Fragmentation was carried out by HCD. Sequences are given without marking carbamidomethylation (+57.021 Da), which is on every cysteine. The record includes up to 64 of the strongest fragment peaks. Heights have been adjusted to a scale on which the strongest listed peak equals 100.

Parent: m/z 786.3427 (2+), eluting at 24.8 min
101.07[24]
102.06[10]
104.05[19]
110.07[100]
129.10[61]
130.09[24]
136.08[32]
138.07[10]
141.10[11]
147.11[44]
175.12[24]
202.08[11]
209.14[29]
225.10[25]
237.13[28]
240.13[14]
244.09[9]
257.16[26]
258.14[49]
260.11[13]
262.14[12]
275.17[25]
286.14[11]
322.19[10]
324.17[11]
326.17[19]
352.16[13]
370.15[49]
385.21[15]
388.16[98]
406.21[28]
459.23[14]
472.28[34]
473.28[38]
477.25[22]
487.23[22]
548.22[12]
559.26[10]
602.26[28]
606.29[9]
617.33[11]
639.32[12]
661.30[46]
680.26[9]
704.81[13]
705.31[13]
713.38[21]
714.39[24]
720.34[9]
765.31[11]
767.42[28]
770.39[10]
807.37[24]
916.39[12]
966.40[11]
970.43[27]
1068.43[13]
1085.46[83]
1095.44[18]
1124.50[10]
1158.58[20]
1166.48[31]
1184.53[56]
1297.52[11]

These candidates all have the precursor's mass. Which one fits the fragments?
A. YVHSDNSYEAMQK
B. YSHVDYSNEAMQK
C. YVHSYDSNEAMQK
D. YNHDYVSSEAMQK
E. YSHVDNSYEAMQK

Answer: B
The counts of b and y ions that match are 15 for A, 21 for B, 16 for C, 11 for D and 18 for E.

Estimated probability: 99%
Fragment matches:
147.11	y1
275.17	y2
406.21	y3
477.25	y4
606.29	y5
720.34	y6
807.37	y7
970.43	y8
1085.46	y9
1184.53	y10
661.30	y11²⁺
704.81	y12²⁺
388.16	b3
487.23	b4
602.26	b5
765.31	b6
966.40	b8
1095.44	b9
548.22	b9²⁺
1166.48	b10
1297.52	b11
129.10	y1-H2O
130.09	y1-NH3
257.16	y2-H2O
258.14	y2-NH3
352.16	y6-NH3²⁺
1068.43	y9-NH3
370.15	b3-H2O
459.23	a4
202.08	SN internal
209.14	HV-CO internal
225.10	SH internal
237.13	HV internal
244.09	NE internal
260.11	MQ internal
324.17	SHV internal
101.07	Imm-Q
102.06	Imm-E
104.05	Imm-M
110.07	Imm-H
136.08	Imm-Y